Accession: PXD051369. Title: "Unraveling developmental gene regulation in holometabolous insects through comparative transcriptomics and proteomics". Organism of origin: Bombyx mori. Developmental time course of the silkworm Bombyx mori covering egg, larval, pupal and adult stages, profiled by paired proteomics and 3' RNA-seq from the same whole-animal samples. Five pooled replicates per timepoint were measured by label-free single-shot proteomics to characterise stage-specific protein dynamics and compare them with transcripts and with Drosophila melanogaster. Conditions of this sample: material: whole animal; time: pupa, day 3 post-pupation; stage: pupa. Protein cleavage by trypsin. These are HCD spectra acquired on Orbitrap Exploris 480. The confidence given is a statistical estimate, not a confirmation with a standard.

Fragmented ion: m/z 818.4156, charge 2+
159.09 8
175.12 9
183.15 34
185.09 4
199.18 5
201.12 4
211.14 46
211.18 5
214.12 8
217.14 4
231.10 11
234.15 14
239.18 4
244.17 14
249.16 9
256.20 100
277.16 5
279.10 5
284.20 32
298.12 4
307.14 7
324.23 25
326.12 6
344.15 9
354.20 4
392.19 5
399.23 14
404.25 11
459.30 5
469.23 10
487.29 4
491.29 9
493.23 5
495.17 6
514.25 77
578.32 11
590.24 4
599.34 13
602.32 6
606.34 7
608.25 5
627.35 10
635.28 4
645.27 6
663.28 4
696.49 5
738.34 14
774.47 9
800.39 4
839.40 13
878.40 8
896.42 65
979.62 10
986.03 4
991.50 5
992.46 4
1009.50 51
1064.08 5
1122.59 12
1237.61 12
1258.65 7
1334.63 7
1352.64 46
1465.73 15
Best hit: [+57.0215]-ILDDILGTC[+57.0215]SSGISK
Est. probability: 0.80
Other possibilities: -
Annotation: [(201.12, "int IS"), (234.15, "y2+"), (256.20, "a2+"), (284.20, "b2+"), (344.15, "int LDD"), (399.23, "b3+"), (404.25, "y4+"), (491.29, "y5+"), (514.25, "b4+"), (578.32, "y6+"), (738.34, "y7+"), (839.40, "y8+"), (878.40, "y9-H2O+"), (896.42, "y9+"), (991.50, "y10-H2O+"), (1009.50, "y10+"), (1122.59, "y11+"), (1237.61, "y12+"), (1334.63, "y13-H2O+"), (1352.64, "y13+"), (1465.73, "y14+")]